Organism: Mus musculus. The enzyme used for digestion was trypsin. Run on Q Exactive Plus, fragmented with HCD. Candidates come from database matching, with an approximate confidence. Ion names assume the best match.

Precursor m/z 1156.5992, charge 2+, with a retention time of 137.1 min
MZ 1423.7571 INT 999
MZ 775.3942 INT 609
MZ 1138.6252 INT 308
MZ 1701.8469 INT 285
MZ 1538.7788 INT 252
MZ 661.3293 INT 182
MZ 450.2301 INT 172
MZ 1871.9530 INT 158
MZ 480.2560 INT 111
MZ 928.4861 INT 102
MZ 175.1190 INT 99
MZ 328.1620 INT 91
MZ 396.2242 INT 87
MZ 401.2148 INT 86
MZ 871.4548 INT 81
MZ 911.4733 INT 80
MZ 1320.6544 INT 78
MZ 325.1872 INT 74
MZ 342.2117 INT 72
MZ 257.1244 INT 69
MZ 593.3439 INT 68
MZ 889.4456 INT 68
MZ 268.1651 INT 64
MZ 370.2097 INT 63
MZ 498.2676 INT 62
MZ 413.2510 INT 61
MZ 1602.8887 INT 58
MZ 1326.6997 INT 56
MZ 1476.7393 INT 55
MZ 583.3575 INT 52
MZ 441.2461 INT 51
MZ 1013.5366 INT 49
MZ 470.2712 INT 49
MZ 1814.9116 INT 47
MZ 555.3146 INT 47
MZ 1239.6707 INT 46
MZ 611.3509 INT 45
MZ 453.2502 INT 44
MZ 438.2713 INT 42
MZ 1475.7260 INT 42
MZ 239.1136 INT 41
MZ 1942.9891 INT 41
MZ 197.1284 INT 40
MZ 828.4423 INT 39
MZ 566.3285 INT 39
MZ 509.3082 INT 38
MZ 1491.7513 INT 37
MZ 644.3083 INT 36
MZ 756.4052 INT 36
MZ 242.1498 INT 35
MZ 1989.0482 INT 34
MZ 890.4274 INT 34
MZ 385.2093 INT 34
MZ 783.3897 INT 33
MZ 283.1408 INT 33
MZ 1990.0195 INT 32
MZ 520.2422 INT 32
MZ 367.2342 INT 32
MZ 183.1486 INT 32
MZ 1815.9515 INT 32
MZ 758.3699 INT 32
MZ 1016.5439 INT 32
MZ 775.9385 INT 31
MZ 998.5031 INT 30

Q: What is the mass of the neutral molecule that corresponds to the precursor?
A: 2311.184 Da; that is (m/z − 1.00728) times 2.

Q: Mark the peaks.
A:
y1 +R	175.1190
y3 +PE	401.2148
y5 +PY	661.3293
y8 +GPL	928.4861
y10 +PL	1138.6252
y11 +T	1239.6707
y12 +S	1326.6997
y13 +P	1423.7571
y15 +YD	1701.8469
y17 +GL	1871.9530
y18 +A	1942.9891
b3 +LGA	242.1498
b5 +GA	370.2097
b6 +A	441.2461
b7 +G	498.2676
b8 +L	611.3509
b10 +YD	889.4456
b17	1538.7788
y5-NH3	644.3083
y19-H2O++	998.5031
b7-H2O	480.2560
b8-H2O	593.3439
b9-H2O	756.4052
a5	342.2117
a6	413.2510
a7	470.2712
a8	583.3575
internal-GAGA	257.1244
internal-PLG	268.1651

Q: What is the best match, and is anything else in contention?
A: LGAGAAGLYDPSTPLGPLPYPER
P(correct): 0.99

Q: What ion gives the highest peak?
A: The identity of the m/z 1423.7571 peak is y13: the last 13 residues (PSTPLGPLPYPER), charge 1+.

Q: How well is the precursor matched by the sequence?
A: The calculated m/z equals 1156.5997; accordingly, the error equals -0.4 ppm.

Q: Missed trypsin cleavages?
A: Missed cleavages: none.

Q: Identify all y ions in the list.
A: y1, y3, y5, y8, y10, y11, y12, y13, y15, y17 and y18.